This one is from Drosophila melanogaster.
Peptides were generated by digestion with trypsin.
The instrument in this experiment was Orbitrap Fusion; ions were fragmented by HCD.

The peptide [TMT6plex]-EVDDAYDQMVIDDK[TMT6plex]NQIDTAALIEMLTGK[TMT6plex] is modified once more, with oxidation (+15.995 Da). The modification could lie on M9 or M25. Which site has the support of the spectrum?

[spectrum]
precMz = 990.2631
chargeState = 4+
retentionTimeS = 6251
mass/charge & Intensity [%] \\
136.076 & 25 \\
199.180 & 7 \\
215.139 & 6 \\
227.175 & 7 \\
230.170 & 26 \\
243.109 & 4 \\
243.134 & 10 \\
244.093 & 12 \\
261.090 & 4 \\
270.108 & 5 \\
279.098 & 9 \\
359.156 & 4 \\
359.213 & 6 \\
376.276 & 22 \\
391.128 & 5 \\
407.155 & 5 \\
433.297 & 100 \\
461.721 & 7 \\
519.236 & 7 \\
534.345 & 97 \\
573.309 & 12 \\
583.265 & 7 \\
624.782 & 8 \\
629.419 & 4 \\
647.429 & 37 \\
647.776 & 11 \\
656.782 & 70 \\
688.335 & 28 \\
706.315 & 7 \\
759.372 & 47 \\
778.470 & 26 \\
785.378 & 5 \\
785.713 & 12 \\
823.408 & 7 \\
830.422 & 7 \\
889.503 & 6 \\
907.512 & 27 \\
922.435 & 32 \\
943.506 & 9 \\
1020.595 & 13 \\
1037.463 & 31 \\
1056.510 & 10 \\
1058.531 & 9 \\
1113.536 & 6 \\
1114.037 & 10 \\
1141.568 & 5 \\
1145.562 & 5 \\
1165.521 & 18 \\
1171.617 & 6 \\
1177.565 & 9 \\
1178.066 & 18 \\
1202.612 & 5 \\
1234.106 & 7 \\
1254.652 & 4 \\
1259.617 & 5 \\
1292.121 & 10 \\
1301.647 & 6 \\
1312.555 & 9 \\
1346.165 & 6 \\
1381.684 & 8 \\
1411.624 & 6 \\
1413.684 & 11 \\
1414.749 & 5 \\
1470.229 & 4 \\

Putting the modification on M9 matches y5 at 778.470, y6 at 907.512 and y7 at 1020.595; putting it on M25 does not. Modified at M9: [TMT6plex]-EVDDAYDQM[Oxidation]VIDDK[TMT6plex]NQIDTAALIEMLTGK[TMT6plex].

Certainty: high
Fragment annotation: 433.297 is y2 | 534.345 is y3 | 759.372 is b5 | 647.429 is y4 | 922.435 is b6 | 1037.463 is b7 | 688.335 is b4 | 907.512 is y6 | 230.170 is tag ion | 778.470 is y5 | 136.076 is Imm-Y | 376.276 is y1 | 1178.066 is b16²⁺ M+1 | 1165.521 is b8 | 1020.595 is y7 | 244.093 is DQ internal | 573.309 is b3 | 243.134 is IE internal | 1056.510 is b14²⁺ | 1114.037 is b15²⁺ M+1 | 1177.565 is b16²⁺ | 1312.555 is b9 | 279.098 is YD internal | 199.180 is LI-CO internal | 227.175 is LI internal | 1234.106 is b17²⁺ | 1113.536 is b15²⁺ | 1411.624 is b10 | 215.139 is LT internal | 359.213 is b1 | 889.503 is y6-H2O | 407.155 is YDQ internal | 391.128 is DQM[Oxidation] internal | 359.156 is DTAA internal | 629.419 is y4-H2O | 243.109 is NQ internal | 261.090 is EM internal